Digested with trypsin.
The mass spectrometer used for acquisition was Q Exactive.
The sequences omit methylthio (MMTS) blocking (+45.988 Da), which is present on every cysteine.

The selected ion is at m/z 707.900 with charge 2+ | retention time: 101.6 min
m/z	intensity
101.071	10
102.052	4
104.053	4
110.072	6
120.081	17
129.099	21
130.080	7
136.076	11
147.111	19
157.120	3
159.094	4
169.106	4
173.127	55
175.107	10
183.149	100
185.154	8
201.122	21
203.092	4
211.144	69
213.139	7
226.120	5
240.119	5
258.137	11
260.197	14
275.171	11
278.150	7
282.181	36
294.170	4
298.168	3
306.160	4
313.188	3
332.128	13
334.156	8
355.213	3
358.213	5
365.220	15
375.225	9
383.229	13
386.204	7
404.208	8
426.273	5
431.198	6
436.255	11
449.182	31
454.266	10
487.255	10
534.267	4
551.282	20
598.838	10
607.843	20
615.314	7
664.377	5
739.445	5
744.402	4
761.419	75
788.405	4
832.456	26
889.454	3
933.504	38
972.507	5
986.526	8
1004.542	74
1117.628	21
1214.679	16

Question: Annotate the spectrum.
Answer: 147.11 is y_1 +K; 275.17 is y_2 +Q; 551.28 is y_4 +FE; 761.42 is y_6 +PI; 832.46 is y_7 +A; 933.50 is y_8 +T; 1004.54 is y_9 +A; 1117.63 is y_10 +L; 1214.68 is y_11 +P; 607.84 is y_11²⁺; 201.12 is b_2 +TV; 386.20 is y_3-H2O; 986.53 is y_9-H2O; 598.84 is y_11-H2O²⁺; 173.13 is a_2; 183.15 is internal PL-CO; 211.14 is internal PL; 282.18 is internal PLA; 358.21 is internal PIF; 383.23 is internal PLAT; 454.27 is internal PLATA; 487.26 is internal PIFE; 615.31 is internal PIFEQ; 101.07 is immonium Q; 120.08 is immonium F

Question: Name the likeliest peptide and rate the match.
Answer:
1) TVPLATAPIFEQK: high